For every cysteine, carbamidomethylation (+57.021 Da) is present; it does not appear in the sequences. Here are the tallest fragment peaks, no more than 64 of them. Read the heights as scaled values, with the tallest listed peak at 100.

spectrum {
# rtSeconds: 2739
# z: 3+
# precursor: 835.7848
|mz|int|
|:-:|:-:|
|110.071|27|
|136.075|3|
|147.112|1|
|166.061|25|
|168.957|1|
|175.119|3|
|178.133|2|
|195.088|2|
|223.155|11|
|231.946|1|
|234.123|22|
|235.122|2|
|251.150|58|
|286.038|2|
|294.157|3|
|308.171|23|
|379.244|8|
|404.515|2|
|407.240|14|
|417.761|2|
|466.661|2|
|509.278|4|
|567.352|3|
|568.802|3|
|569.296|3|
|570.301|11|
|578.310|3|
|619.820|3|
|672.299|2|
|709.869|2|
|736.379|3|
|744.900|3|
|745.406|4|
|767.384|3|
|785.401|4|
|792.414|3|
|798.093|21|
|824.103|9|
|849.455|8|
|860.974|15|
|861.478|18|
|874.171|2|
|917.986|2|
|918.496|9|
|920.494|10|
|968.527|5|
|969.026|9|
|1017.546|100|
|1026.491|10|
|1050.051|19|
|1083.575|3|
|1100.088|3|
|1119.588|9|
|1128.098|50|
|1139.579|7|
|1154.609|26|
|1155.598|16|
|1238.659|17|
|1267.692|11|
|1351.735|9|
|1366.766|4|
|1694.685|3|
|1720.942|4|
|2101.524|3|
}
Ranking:
1. IHGVYTNPSGIVLHPAGYQNVLR (confidence 99%)
Formula: C114H177N33O31 | Theoretical neutral mass: 2504.3288 Da | Mass error: +1.5 ppm | Matched intensity: 81% | Bond coverage: 15 of 22 | Species: Homo sapiens | Measured neutral mass: 2504.333 Da | Order taken from the database: P8-G10, G17-L22
Ions assigned: y9 (1017.546), b2 (251.150), y21(2+) (1128.098), immonium H (110.071), y10 (1154.609), b3 (308.171), y22(3+) (798.093), y19(2+) (1050.051), y16(2+) iso1 (861.478), b12 (1238.659), y16(2+) (860.974), b4 (407.240), y11 (1267.692), a2 (223.155), b5 (570.301), b10 (1026.491), y8 (920.494), y21-17(2+) (1119.588), b13 (1351.735), y18(2+) iso1 (969.026), a4 (379.244), y7 (849.455), b11 (1139.579), y18(2+) (968.527), y12 (1366.766), b7 (785.401), b14(2+) iso1 (745.406), y9(2+) (509.278), y16 (1720.942), b14(2+) (744.900), PSGIVL internal (567.352), b7-18 (767.384), HGV internal (294.157), y1 (175.119), b12(2+) (619.820), y10-17(2+) (569.296), b14-17(2+) (736.379), immonium Y (136.075), y17(2+) (917.986), HG internal (195.088)

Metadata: The sample originates from Homo sapiens. Peptide fragmentation: HCD.